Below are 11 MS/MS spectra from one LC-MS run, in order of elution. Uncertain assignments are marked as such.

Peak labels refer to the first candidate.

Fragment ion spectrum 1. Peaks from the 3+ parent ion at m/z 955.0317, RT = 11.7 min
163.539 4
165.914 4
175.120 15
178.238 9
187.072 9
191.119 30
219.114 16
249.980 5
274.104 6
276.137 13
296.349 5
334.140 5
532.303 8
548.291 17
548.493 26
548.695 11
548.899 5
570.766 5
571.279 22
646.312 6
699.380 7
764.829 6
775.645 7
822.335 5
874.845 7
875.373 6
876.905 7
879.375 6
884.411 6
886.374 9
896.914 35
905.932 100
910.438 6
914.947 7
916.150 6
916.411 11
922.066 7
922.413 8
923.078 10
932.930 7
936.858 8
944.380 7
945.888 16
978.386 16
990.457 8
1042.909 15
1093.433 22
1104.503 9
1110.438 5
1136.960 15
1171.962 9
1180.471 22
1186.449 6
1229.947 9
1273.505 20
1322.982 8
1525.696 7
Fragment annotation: 175.120 (y1); 191.119 (a2); 219.114 (b2); 274.104 (GES internal); 276.137 (b3); 334.140 (FGE internal); 570.766 (y9^2); 571.279 (y4); 699.380 (y5); 886.374 (y14^2); 978.386 (y16-H3PO4^2); 1042.909 (y17-H3PO4^2); 1093.433 (y18-H3PO4^2); 1136.960 (y19-H3PO4^2); 1180.471 (y20-H3PO4^2); 1273.505 (y22-H3PO4^2)
Ranked matches:
  AFGESSTES(ph)DEDEEEGC(cam)SHKHC(cam)VR with an M+1 precursor (0.95)
Theoretical neutral mass: 2861.0542 Da
Species: Mus musculus
Residues the ladder does not order: A1-F2, E4-D10, E11-E15, G16-H19, H21-V23

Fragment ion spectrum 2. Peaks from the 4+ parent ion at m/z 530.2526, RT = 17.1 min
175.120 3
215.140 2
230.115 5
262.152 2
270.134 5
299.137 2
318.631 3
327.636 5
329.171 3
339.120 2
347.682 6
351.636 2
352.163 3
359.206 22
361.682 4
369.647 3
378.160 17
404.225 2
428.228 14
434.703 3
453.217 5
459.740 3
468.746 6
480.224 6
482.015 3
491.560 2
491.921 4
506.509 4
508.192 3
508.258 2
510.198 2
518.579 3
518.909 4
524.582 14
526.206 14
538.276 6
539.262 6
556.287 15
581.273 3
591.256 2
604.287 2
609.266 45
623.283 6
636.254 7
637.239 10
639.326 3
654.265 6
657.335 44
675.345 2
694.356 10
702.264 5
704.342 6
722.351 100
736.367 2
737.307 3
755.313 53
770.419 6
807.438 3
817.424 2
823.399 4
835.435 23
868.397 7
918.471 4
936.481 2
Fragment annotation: 352.163 (b3); 361.682 (b7^2); 428.228 (PSRS internal); 459.740 (b9-H2O^2); 468.746 (b9^2); 480.224 (b5); 508.192 (S(ph)PSR internal); 510.198 (ITQS(ph) internal); 524.582 (b14^3); 581.273 (a6); 591.256 (b6-H2O); 609.266 (b6); 694.356 (a7); 704.342 (b7-H2O); 722.351 (b7); 807.438 (a8); 817.424 (b8-H2O); 835.435 (b8); 918.471 (b9-H2O); 936.481 (b9)
Ranked matches:
  VDHGAEIITQS(ph)PSRSSVASP (0.40)
  VDHGAEIITQSPSRSSVAS(ph)P (0.20)
  VDHGAEIITQSPSRSS(ph)VASP (0.10)
  VDHGAEIITQSPSRS(ph)SVASP (0.10)

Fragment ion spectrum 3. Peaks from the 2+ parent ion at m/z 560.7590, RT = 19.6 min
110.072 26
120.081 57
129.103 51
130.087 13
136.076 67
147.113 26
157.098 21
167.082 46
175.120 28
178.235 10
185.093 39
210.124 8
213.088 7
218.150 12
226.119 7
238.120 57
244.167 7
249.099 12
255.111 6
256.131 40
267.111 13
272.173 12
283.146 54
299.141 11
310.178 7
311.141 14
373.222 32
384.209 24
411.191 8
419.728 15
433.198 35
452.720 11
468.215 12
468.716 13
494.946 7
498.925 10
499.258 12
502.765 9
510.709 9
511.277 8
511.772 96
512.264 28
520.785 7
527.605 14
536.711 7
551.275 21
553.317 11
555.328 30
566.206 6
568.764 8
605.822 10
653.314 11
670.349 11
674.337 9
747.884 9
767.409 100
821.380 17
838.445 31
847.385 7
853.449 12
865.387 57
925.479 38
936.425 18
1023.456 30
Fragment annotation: 157.098 (a2); 167.082 (b2-H2O); 175.120 (y1); 185.093 (b2); 213.088 (PD internal); 238.120 (b3-H2O); 256.131 (b3); 373.222 (y3); 384.209 (y7-H3PO4^2); 419.728 (y8-H3PO4^2); 433.198 (y7^2); 468.215 (b5); 468.716 (y8^2); 511.772 (p-H3PO4^2); 555.328 (y5-H3PO4); 670.349 (y6-H3PO4); 767.409 (y7-H3PO4); 838.445 (y8-H3PO4); 865.387 (y7); 925.479 (y9-H3PO4); 936.425 (y8); 1023.456 (y9)
Ranked matches:
  PSAPDLS(ph)PTR (0.98)
Theoretical neutral mass: 1119.4962 Da
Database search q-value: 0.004
Residues the ladder does not order: P4-D5, L6-S7, P8-T9

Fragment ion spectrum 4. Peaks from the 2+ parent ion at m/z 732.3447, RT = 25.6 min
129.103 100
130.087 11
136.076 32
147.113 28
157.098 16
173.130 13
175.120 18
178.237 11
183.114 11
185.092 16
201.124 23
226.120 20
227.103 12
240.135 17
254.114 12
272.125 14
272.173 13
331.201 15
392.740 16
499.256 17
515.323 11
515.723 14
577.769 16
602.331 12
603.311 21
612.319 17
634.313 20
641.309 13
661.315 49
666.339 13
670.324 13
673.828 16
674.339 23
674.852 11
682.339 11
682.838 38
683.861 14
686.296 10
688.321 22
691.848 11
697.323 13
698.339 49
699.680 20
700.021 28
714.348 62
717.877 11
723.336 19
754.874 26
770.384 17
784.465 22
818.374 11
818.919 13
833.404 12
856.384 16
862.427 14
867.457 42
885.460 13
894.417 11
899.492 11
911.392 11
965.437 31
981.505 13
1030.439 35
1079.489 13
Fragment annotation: 129.103 (y1-H2O); 130.087 (y1-NH3); 147.113 (y1); 157.098 (a2); 185.092 (b2); 201.124 (y2-NH3); 254.114 (b3-H2O); 272.125 (b3); 499.256 (b5); 515.323 (y5); 723.336 (p-H2O^2); 867.457 (y9-H3PO4); 965.437 (y9); 981.505 (y10-H3PO4); 1079.489 (y10)
Ranked matches:
  SPSLNPDAS(ph)PVTAK (0.85)
Theoretical neutral mass: 1462.6705 Da
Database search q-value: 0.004
Species: Mus musculus
Residues the ladder does not order: S1-P2, P6-S9, P10-A13

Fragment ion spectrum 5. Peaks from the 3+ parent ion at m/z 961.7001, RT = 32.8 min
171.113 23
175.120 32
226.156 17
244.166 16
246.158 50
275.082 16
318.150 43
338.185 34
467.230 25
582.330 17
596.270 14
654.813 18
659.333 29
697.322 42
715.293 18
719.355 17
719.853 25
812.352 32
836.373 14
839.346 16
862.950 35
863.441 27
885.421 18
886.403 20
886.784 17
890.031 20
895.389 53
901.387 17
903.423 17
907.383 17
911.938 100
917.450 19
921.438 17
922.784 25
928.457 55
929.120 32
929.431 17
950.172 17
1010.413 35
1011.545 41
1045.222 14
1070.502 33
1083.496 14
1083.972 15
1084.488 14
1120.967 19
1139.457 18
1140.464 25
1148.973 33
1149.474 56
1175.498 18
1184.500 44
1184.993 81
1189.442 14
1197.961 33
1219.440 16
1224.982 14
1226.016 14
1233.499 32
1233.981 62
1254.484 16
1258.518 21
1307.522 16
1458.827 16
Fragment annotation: 171.113 (b2); 175.120 (y1); 318.150 (b3); 338.185 (y2); 467.230 (y3); 596.270 (y4); 659.333 (b7); 697.322 (y5); 812.352 (y6); 885.421 (b9); 895.389 (y7-H3PO4); 1010.413 (y8-H3PO4); 1070.502 (b11); 1139.457 (y9-H3PO4); 1140.464 (y9-H3PO4 13C); 1197.961 (y20-H3PO4^2); 1219.440 (y9-H2O); 1233.499 (y21-H3PO4^2); 1254.484 (y10-H3PO4)
Ranked matches:
  GLM(ox)AGGRPEGQYS(ph)EDEDT(ph)DTEEYR with an M+2 precursor (0.80)
  GLM(ox)AGGRPEGQY(ph)SEDEDT(ph)DTEEYR with an M+2 precursor (0.15)
Species: Mus musculus

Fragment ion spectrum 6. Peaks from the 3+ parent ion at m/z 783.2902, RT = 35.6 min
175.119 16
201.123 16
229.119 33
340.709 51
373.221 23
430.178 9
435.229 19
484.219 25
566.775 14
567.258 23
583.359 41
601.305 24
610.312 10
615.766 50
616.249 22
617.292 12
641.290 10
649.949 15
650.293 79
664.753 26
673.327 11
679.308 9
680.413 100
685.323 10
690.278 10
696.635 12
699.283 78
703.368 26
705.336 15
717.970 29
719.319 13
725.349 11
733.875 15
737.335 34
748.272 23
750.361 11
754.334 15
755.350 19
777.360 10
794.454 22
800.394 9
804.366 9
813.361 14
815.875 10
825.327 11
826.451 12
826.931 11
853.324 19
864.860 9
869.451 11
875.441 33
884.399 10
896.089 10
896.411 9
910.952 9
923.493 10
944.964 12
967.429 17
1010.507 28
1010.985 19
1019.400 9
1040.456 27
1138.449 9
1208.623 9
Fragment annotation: 175.119 (y1); 373.221 (y3-NH3); 435.229 (y8-H3PO4^2); 484.219 (y8^2); 567.258 (y10-H3PO4^2); 616.249 (y10^2); 699.283 (y12-H3PO4^2); 703.368 (y6); 748.272 (y12^2); 755.350 (b8-H3PO4); 804.366 (y14-H3PO4^2); 825.327 (a8); 853.324 (b8); 869.451 (y8-H3PO4); 967.429 (y8); 1019.400 (b10-H3PO4)
Ranked matches:
  M(ox)GPSSS(ph)PIPS(ph)PS(ph)PS(ph)PTDSKR (0.55)
  M(ox)GPS(ph)SSPIPS(ph)PS(ph)PS(ph)PTDSKR (0.15)
  M(ox)GPSS(ph)SPIPS(ph)PS(ph)PS(ph)PTDSKR (0.10)

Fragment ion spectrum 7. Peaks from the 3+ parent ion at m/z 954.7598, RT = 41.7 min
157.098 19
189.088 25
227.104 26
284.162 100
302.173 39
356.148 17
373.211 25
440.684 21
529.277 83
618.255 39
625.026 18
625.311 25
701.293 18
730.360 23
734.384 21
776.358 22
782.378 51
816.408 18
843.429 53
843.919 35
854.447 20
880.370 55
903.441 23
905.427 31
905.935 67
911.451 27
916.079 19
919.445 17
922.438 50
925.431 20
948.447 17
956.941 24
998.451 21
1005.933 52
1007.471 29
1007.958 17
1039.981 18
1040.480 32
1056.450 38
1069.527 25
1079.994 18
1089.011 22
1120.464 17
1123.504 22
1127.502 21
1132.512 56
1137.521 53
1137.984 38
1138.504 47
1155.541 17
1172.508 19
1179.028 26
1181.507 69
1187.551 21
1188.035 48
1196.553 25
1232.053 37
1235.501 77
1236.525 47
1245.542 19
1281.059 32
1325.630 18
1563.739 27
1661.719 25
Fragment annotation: 189.088 (b2); 227.104 (PE internal); 284.162 (b3-H2O); 302.173 (b3); 356.148 (PEE internal); 373.211 (b4); 440.684 (y7^2); 529.277 (y4); 618.255 (y10^2); 782.378 (y7-H3PO4); 880.370 (y7); 956.941 (y17-H3PO4^2); 1005.933 (y17^2); 1007.471 (y18-H3PO4^2); 1040.480 (b19^2); 1056.450 (y18^2); 1089.011 (y19-H3PO4^2); 1132.512 (y20-H3PO4^2); 1137.521 (y10-H3PO4); 1137.984 (y19^2); 1172.508 (y20-H2O^2); 1181.507 (y20^2); 1196.553 (y21-H3PO4^2); 1232.053 (y22-H3PO4^2); 1235.501 (y10); 1236.525 (y21-H2O^2); 1245.542 (y21^2); 1281.059 (y22^2); 1563.739 (y14-H3PO4); 1661.719 (y14)
Ranked matches:
  STLAQSYTPDHPSELPEEPSS(ph)PQER (0.80)
  STLAQSYTPDHPSELPEEPS(ph)SPQER (0.15)
Species: Mus musculus

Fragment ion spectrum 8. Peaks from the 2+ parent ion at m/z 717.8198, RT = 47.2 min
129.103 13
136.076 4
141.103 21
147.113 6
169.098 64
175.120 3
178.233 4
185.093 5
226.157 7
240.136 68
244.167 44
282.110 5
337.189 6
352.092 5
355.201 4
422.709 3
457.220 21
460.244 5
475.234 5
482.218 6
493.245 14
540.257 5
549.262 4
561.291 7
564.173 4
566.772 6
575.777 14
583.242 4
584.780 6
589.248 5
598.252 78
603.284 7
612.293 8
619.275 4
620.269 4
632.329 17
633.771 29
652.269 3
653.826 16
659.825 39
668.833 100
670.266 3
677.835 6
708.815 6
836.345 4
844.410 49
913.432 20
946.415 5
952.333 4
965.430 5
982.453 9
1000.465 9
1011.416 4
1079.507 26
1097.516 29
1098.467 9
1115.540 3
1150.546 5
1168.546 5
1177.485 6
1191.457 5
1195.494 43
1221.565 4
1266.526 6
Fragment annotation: 129.103 (y1-H2O); 141.103 (a2); 147.113 (y1); 169.098 (b2); 185.093 (PS internal); 226.157 (y2-H2O); 240.136 (b3); 244.167 (y2); 337.189 (b4); 352.092 (PSS(ph) internal); 355.201 (y3-H2O); 422.709 (y8^2); 457.220 (y9-H3PO4^2); 460.244 (y4); 493.245 (b6-H3PO4); 549.262 (y11-H3PO4^2); 561.291 (y5); 564.173 (PSS(ph)PD internal); 584.780 (y12-H3PO4^2); 589.248 (y11-H2O^2); 598.252 (y11^2); 632.329 (y6); 633.771 (y12^2); 668.833 (p-H3PO4^2); 670.266 (b7-H2O); 708.815 (p-H2O^2); 844.410 (y8); 913.432 (y9-H3PO4); 1000.465 (y10-H3PO4); 1011.416 (y9); 1097.516 (y11-H3PO4); 1168.546 (y12-H3PO4); 1177.485 (y11-H2O); 1191.457 (b12); 1195.494 (y11); 1266.526 (y12)
Ranked matches:
  PAAPSS(ph)PDATSEPK (0.99)
Theoretical neutral mass: 1433.6076 Da
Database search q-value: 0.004
Species: Mus musculus
Residues the ladder does not order: P1-A2, P7-D8, S11-E12

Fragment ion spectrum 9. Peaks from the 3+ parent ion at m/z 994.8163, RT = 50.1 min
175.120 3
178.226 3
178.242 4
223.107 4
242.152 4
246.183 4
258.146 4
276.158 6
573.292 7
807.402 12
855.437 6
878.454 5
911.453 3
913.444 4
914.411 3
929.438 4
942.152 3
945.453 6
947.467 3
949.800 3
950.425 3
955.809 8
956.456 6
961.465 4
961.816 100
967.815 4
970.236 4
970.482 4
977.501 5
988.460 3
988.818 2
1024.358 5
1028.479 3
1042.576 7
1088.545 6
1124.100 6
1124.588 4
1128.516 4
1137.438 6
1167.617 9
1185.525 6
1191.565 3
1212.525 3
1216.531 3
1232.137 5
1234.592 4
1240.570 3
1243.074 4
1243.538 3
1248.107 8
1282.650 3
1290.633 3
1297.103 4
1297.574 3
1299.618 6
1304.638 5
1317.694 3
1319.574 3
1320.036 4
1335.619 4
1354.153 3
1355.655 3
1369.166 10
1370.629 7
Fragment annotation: 258.146 (y2-H2O); 276.158 (y2); 961.816 (p-H3PO4^3); 988.460 (p-H2O^3); 1042.576 (y20^2); 1124.100 (y21^2); 1167.617 (y22^2); 1191.565 (b23-H3PO4^2); 1232.137 (y23^2); 1240.570 (b23^2); 1248.107 (b24-H3PO4^2); 1282.650 (y24^2); 1297.103 (b24^2); 1304.638 (b25-H3PO4^2); 1369.166 (b26-H3PO4^2)
Ranked matches:
  S(ph)YSTESYGASQTRPVSARPTMAALLEK with an M+1 precursor (0.55)
  SYS(ph)TESYGASQTRPVSARPTMAALLEK with an M+1 precursor (0.25)
  SYST(ph)ESYGASQTRPVSARPTMAALLEK with an M+1 precursor (0.10)
Species: Mus musculus

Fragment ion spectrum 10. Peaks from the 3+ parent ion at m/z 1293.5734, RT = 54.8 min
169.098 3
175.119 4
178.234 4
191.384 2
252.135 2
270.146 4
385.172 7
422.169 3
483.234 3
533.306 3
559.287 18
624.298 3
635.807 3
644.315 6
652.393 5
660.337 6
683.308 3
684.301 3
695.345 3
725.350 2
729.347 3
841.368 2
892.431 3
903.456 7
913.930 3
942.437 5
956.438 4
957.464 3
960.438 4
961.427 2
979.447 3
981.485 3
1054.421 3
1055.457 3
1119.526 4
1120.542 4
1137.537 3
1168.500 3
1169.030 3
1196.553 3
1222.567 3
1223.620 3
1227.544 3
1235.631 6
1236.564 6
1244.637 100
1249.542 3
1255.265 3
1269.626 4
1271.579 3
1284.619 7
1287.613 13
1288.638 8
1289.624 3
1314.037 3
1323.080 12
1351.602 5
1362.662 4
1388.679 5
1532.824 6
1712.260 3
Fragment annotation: -
Ranked matches: unknown

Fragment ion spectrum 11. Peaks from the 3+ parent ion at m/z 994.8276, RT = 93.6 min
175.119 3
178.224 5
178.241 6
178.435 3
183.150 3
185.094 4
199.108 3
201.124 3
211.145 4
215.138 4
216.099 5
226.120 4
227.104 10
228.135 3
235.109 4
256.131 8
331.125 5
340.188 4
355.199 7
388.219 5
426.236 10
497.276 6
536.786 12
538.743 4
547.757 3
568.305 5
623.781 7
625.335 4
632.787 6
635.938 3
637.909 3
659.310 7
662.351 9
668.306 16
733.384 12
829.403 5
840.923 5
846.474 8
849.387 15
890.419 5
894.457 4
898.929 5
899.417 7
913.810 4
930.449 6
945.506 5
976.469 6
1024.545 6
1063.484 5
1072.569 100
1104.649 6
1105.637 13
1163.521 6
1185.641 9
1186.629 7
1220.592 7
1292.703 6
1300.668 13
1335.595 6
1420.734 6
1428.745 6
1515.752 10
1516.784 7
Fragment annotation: 175.119 (y1); 183.150 (IP-CO internal); 199.108 (PE-CO internal); 201.124 (IS internal); 211.145 (IP internal); 216.099 (SQ internal); 227.104 (PE internal); 331.125 (SQD internal); 340.188 (IPE internal); 536.786 (y10^2); 538.743 (b10-H2O^2); 547.757 (b10^2); 632.787 (b12-H2O^2); 662.351 (y6); 668.306 (b13-H2O^2); 733.384 (y7); 846.474 (y8); 849.387 (b7); 1072.569 (y10); 1163.521 (b11-H2O); 1185.641 (y11); 1300.668 (y12); 1335.595 (b13-H2O); 1428.745 (y13); 1515.752 (y14)
Ranked matches:
  TRS(ph)PDVISSASTALSQDIPEIASEALSR with an M+1 precursor (0.75)
  T(ph)RSPDVISSASTALSQDIPEIASEALSR with an M+1 precursor (0.10)
Species: Mus musculus

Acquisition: This sample is of Mus musculus origin. Experimental condition: strain: C57; material: sensorimotor cortex homogenate; treatment: alpha-synuclein preformed fibrils; time: 3 months post-injection; extract: phosphopeptide enrichment (PolyMAC). Protease: trypsin. Tandem mass spectra were obtained on Orbitrap Fusion Lumos by means of HCD fragmentation.